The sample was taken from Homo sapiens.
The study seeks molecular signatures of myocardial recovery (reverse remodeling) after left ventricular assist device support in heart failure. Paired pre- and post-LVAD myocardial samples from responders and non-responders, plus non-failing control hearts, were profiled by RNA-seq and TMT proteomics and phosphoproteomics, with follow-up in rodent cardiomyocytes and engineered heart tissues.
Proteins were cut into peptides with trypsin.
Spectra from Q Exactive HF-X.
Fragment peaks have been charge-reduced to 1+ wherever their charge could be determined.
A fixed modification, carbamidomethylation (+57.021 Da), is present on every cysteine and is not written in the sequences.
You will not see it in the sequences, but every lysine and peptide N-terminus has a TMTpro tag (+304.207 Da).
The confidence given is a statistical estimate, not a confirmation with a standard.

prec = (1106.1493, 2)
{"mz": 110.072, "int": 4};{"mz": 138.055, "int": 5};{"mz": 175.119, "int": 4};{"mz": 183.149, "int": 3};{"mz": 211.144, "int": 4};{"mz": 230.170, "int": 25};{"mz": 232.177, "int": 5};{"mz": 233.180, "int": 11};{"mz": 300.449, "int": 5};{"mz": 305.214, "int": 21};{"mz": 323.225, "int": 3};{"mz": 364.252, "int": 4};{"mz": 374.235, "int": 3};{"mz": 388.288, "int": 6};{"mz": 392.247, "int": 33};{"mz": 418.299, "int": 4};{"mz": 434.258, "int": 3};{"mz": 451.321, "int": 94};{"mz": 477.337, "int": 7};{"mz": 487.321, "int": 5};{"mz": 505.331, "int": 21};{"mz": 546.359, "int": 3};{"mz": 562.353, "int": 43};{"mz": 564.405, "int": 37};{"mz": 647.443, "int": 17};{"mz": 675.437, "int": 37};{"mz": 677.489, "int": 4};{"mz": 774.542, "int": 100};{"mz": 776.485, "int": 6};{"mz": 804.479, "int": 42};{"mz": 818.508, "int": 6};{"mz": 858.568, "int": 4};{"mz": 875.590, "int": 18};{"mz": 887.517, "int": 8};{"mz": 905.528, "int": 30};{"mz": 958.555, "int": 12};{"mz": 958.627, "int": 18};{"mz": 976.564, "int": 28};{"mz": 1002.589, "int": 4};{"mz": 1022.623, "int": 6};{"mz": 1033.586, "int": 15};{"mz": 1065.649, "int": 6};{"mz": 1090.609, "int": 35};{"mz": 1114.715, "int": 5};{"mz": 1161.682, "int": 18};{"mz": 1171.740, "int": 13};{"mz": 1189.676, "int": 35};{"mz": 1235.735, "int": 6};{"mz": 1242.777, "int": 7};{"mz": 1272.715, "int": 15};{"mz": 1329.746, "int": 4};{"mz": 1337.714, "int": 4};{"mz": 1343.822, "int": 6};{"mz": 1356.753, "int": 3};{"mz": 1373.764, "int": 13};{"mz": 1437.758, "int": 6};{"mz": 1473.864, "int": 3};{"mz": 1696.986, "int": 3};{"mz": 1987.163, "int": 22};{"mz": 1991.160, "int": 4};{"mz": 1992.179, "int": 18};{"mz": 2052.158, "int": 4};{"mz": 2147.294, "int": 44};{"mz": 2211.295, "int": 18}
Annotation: 451.32: y(1), 564.41: y(2), 677.49: y(3), 774.54: y(4), 875.59: y(5), 1022.62: y(6), 1235.74: y(9), 392.25: b(1), 505.33: b(2), 562.35: b(3), 675.44: b(4), 804.48: b(5), 905.53: b(6), 976.56: b(7), 1033.59: b(8), 1090.61: b(9), 1189.68: b(10), 1437.76: b(12), 858.57: y(5)-NH3, 958.63: y(6)-CH4SO, 1114.72: y(8)-CH4SO, 1161.68: y(8)-NH3, 1171.74: y(9)-CH4SO, 1242.78: y(10)-CH4SO, 1343.82: y(11)-CH4SO, 487.32: b(2)-H2O, 887.52: b(6)-H2O, 958.56: b(7)-H2O, 1272.72: b(11)-CH4SO, 1373.76: b(12)-CH4SO, 1696.99: b(15)-CH4SO, 364.25: a(1), 477.34: a(2), 647.44: a(4), 776.49: a(5), 2211.30: precursor, 183.15: internal PL-CO, 211.14: internal PL, 305.21: intact tag
Match: SLGIETAGGVM(ox)TPLIK 0.99
Modified residues: oxidation on M11; Formula: C86[13C]14H173N19[15N]4O29S; Precursor mass error: -0.0 ppm; Bonds covered: 15 of 15; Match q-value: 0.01; Protein match: Heat shock-related 70 kDa protein 2 (HSPA2, P54652); Protein positions: 403-418; Observed mass: 2210.284 Da; Termini: one end was not made by the enzyme